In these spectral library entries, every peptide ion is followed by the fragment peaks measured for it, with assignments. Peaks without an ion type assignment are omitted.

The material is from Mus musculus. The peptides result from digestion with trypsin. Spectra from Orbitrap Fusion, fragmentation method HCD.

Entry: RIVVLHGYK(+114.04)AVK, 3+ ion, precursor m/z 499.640
110.0712: 576 = Imm-H;
129.1022: 224 = y1-H2O;
130.0862: 153 = y1-NH3;
147.1127: 209 = y1;
314.1812: 54 = int(K(+114.04)A);
317.2183: 56 = y3;
359.7390: 160 = b6^2+;
369.2605: 109 = b3;
388.2507: 168 = b7^2+;
413.2512: 58 = int(K(+114.04)AV);
440.3349: 102 = a4;
458.7531: 188 = y7^2+;
463.2313: 60 = int(GYK(+114.04));
468.3290: 382 = b4;
469.7808: 58 = b8^2+;
553.4184: 349 = a5;
559.3575: 84 = y4;
581.4133: 1000 = b5;
590.8511: 128 = b9^2+;
626.3702: 205 = b10^2+;
675.9054: 80 = b11^2+;
718.4744: 129 = b6;
722.4195: 143 = y5;
779.4416: 574 = y6;
910.5649: 53 = a8;
916.5013: 143 = y7;
938.5557: 84 = b8
Probability: 0.99

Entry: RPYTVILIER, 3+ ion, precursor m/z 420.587
136.0755: 173 = Imm-Y;
157.1087: 55 = y1-H2O;
158.0920: 51 = y1-NH3;
175.1188: 386 = y1;
199.1804: 170 = int(IL-CO);
227.1750: 84 = int(IL);
243.1353: 48 = int(IE);
254.1603: 78 = b2;
287.1346: 126 = y2-NH3;
304.1611: 205 = y2;
400.2199: 55 = y3-NH3;
417.2458: 602 = y3;
490.2777: 117 = a4;
500.2623: 244 = b4-H2O;
518.2718: 453 = b4;
530.3296: 1000 = y4;
589.3453: 576 = a5;
599.3311: 44 = b5-H2O;
617.3407: 718 = b5;
643.4130: 396 = y5;
702.4319: 235 = a6;
730.4250: 233 = b6;
742.4830: 48 = y6;
843.5093: 50 = b7
Probability: 0.99

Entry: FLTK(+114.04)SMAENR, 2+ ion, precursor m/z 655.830
120.0807: 253 = Imm-F;
175.1183: 60 = y1;
215.1389: 28 = int(LT);
233.1646: 410 = a2;
261.1592: 170 = b2;
272.1358: 31 = y2-NH3;
289.1613: 163 = y2;
344.1927: 75 = b3-H2O;
418.2059: 104 = y3;
431.2251: 24 = int(TK(+114.04)S);
475.2309: 74 = y7^2+;
489.2406: 160 = y4;
516.7473: 74 = y8-H2O^2+;
525.7530: 133 = y8^2+;
573.2838: 25 = y9-H2O^2+;
582.2972: 26 = y9^2+;
620.2816: 243 = y5;
646.8264: 54 = prec-H2O^2+;
689.2994: 49 = y6-H2O;
707.3139: 1000 = y6;
949.4515: 368 = y7;
1032.4850: 58 = y8-H2O;
1050.4993: 750 = y8;
1163.5898: 45 = y9
Probability: 0.99